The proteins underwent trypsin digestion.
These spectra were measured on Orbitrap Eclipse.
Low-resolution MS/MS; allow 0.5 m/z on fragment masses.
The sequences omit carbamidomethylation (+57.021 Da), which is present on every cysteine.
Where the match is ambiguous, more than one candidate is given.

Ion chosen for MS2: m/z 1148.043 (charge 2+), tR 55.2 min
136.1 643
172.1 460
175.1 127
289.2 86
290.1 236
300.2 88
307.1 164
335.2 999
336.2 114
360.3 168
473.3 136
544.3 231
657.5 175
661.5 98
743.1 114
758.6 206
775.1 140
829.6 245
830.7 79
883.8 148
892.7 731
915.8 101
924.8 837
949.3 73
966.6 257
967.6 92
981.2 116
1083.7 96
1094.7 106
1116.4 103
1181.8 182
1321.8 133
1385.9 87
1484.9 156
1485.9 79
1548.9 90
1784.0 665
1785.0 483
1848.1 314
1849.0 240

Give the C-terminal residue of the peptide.
The residue is arginine (R).

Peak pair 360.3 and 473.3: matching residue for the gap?
For a gap of 113.0, the match is leucine or isoleucine (L/I), with residue mass 113.1.

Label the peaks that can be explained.
136.1,imm. Y
172.1,b2
175.1,y1
289.2,y2
307.1,a3
335.2,b3
360.3,y3
473.3,y4
544.3,y5
657.5,y6
758.6,y7
775.1,y14++
829.6,y8
830.7,y8 iso1
915.8,y17-H2O++
924.8,y17++
949.3,b9-H2O
966.6,y9
967.6,y9 iso1
981.2,y18++
1094.7,y10
1181.8,y11
1385.9,y13
1548.9,y14
1848.1,y17
1849.0,y17 iso1

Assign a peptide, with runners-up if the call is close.
GNYIPSDYGM[Oxidation]SQHATLALANR (99%)

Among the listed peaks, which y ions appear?
y1, y2, y3, y4, y5, y6, y7, y8, y9, y10, y11, y13, y14, y17 and y18.

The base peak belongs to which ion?
m/z 335.2 is labelled b3, which refers to the first 3 residues (GNY), charge 1+.